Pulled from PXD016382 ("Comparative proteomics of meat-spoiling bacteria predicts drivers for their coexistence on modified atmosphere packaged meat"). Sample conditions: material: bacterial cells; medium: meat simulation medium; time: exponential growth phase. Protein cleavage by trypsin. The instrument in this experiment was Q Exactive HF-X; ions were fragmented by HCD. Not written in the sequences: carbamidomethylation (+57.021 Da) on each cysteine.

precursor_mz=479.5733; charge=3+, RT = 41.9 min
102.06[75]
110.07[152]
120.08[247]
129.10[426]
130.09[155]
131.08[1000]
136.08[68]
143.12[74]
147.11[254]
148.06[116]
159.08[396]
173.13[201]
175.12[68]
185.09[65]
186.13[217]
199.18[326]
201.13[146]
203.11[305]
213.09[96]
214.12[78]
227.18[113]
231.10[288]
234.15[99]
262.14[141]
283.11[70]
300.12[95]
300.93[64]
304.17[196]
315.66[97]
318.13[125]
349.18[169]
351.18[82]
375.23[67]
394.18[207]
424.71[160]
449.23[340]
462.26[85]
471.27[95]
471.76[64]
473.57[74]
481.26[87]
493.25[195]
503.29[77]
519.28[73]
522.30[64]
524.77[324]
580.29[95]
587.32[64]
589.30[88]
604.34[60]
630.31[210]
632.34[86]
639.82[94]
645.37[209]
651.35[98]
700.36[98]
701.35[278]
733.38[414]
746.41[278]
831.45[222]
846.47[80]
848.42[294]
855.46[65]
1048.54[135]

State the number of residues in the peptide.
13 residues long.

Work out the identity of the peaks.
102.06 imm(E), 110.07 imm(H), 120.08 imm(F), 129.10 y1-18, 130.09 y1-17, 131.08 a2, 147.11 y1, 159.08 b2, 173.13 internal SL-28, 201.13 internal SL, 203.11 internal TE-28, 213.09 internal TE-18, 231.10 internal TE, 234.15 y2, 300.12 internal TES-18, 315.66 y5(2+), 318.13 internal TES, 351.18 y6(2+), 394.18 y3, 424.71 y7(2+), 473.57 parent-18(3+), 481.26 y8(2+), 493.25 y4, 524.77 y9(2+), 580.29 y10-18(2+), 589.30 y10(2+), 630.31 y5, 639.82 y11(2+), 701.35 y6, 848.42 y7, 1048.54 y9

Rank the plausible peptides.
SATESLFAHVCSK
How sure: firm

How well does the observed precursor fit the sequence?
+14.9 ppm, based on a calculated m/z of 479.5661.

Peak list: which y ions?
y1, y2, y3, y4, y5, y6, y7, y8, y9, y10 and y11.

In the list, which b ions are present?
b2.

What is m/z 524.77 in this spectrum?
At m/z 524.77 the ion is y9(2+), which denotes the last 9 residues (SLFAHVCSK), charge 2+.